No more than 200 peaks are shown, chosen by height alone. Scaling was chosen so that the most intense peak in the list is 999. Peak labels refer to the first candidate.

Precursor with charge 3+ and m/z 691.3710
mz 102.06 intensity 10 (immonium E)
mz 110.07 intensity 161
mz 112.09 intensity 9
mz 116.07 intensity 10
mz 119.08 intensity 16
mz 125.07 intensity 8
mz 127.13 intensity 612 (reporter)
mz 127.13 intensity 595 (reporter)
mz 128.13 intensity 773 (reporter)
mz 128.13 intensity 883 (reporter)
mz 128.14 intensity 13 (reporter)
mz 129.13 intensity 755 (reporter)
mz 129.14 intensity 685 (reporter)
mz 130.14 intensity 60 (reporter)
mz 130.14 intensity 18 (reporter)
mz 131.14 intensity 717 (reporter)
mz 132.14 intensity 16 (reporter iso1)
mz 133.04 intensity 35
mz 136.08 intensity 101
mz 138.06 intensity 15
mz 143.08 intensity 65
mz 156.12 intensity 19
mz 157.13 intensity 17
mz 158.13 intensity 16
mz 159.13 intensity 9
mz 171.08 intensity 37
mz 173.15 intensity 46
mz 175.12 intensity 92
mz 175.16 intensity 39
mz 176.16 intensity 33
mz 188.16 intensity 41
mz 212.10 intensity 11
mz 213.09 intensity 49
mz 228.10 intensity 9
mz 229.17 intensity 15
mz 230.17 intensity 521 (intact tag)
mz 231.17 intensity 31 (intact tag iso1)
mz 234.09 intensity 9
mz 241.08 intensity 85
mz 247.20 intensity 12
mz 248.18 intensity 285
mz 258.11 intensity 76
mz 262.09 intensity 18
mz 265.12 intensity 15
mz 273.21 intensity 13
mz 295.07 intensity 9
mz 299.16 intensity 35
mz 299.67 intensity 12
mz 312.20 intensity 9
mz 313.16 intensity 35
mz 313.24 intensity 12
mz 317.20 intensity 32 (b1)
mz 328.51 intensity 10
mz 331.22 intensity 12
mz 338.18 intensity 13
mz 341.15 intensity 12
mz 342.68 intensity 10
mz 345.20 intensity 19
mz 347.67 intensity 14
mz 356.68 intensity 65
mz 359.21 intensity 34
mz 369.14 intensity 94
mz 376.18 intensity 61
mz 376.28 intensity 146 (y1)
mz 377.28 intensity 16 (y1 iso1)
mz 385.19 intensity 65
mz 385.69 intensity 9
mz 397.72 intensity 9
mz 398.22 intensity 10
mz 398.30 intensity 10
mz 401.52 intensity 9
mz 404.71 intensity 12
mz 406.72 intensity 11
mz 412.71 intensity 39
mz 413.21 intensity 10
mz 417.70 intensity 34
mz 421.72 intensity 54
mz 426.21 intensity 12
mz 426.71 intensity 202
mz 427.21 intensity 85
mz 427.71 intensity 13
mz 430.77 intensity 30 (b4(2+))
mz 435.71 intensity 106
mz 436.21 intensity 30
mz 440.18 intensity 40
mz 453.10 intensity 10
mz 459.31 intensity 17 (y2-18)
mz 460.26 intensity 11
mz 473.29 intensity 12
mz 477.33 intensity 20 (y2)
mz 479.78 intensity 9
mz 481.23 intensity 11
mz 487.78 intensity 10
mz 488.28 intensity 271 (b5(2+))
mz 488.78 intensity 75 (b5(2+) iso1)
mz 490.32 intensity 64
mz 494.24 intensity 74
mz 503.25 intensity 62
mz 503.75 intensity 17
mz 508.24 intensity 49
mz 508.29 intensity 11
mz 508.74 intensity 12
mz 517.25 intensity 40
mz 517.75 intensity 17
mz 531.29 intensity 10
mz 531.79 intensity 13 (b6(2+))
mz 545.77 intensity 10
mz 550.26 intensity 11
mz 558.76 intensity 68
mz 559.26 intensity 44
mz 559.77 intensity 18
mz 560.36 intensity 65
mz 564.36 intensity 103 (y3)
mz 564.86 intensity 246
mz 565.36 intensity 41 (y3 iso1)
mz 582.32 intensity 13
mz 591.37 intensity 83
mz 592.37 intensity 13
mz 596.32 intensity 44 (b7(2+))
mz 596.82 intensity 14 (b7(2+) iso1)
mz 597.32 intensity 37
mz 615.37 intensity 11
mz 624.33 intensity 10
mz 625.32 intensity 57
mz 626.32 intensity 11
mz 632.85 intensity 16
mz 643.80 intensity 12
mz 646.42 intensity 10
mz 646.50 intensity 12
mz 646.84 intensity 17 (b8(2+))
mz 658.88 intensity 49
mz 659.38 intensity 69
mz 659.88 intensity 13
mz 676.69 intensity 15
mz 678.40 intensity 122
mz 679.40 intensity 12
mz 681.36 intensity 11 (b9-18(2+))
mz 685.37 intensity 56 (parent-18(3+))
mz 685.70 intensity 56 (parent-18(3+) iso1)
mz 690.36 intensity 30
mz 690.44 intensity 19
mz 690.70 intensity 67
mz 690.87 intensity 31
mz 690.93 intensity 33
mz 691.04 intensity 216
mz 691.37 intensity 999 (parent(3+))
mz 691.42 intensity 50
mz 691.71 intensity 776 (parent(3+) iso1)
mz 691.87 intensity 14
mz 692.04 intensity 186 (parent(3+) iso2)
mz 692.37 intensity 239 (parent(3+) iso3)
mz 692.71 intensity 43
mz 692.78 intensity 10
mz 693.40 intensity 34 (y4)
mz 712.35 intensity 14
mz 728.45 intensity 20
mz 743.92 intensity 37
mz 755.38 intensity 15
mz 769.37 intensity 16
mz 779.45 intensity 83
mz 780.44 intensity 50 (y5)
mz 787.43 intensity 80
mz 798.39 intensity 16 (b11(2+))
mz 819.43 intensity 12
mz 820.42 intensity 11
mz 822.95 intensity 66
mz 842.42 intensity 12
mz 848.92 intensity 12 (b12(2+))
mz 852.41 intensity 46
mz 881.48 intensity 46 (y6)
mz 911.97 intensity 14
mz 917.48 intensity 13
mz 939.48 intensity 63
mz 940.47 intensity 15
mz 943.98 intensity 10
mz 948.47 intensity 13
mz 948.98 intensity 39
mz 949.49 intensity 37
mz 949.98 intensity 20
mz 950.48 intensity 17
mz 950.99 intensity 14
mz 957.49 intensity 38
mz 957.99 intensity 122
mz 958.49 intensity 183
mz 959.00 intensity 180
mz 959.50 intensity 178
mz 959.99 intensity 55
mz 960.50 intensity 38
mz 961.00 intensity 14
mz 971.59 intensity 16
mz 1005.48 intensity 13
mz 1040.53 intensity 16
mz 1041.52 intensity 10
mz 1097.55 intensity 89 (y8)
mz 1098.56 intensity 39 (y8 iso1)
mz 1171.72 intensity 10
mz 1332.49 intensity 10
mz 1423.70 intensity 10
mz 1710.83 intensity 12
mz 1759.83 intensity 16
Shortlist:
1. [TMT6plex]-SGK[TMT6plex]EDSETSESTK[TMT6plex] (0.99)
Mods: a TMT 6/10/11-plex tag on the N-terminus, a TMT 6/10/11-plex tag on K3 and a TMT 6/10/11-plex tag on K13
Elemental formula: C77[13C]12H149N18[15N]3O34
Theoretical neutral mass: 2071.0889 Da
Precursor error: +1.1 ppm
Bonds covered: 10 of 12
Protein: Cell division cycle 16 homolog (S. cerevisiae) (CDC16, A0A669EKZ7)
Residues: 109-121
Order not fixed by the main ion series: G2-E4

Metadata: In terms of species, the sample is from Oreochromis niloticus niloticus. Sample details: fraction: 5. The protein sample was treated with trypsin for digestion. Fragmentation was carried out by HCD, with Q Exactive as the instrument.